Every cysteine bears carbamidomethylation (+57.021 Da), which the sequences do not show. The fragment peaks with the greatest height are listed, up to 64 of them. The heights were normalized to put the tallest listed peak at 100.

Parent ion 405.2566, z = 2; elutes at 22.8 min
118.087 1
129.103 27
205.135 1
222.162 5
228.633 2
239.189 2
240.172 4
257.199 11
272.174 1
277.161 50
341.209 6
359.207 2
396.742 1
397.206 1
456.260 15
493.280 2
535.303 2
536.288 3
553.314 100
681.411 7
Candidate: KKPPSPR
Estimated probability: 99%
Theoretical neutral mass: 808.4919 Da | Mass error: +8.3 ppm | Share of listed intensity explained: 84% | Cleavages seen: 5 of 6 | Observed mass: 808.499 Da
Peak identities:
y4(2+)	228.633
b2-H2O	239.189
b2-NH3	240.172
b2	257.199
y2	272.174
y5(2+)	277.161
y6(2+)	341.209
y3	359.207
prec-NH3(2+)	396.742
y4	456.260
y5-H2O	535.303
y5-NH3	536.288
y5	553.314
y6	681.411

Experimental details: The origin of the sample is Homo sapiens. Protease used: trypsin. Acquired with HCD fragmentation.